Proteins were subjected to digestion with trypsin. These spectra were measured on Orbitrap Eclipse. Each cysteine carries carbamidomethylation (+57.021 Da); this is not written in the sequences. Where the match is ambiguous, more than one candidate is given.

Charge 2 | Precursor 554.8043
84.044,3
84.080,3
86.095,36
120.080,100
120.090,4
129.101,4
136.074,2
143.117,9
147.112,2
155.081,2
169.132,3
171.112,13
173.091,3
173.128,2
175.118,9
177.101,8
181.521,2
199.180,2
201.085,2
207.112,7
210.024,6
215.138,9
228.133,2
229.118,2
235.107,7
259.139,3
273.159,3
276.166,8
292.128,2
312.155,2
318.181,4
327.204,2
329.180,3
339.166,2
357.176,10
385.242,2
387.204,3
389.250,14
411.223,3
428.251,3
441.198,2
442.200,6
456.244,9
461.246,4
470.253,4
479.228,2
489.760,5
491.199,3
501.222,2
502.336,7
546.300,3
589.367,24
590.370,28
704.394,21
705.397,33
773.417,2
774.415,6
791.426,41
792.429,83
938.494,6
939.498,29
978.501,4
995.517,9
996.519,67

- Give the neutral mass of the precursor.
  It is 1107.594 Da, since (m/z − 1.00728) × 2 gives that value.

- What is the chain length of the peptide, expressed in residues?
  The peptide is 10 residues long.

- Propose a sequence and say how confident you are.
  {"LGFSDSIITR": "99%"}

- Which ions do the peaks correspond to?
  imm L/I 86.095, imm F 120.080, a2 143.117, b2 171.112, y1 175.118, FS-CO internal 207.112, IT internal 215.138, FS internal 235.107, y2-NH3 259.139, y2 276.166, GFS internal 292.128, b3 318.181, b4-H2O 387.204, y3 389.250, y4 502.336, y5 589.367, y6 704.394, y7-H2O 773.417, y7 791.426, y8 938.494, y9 995.517

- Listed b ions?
  b2 and b3.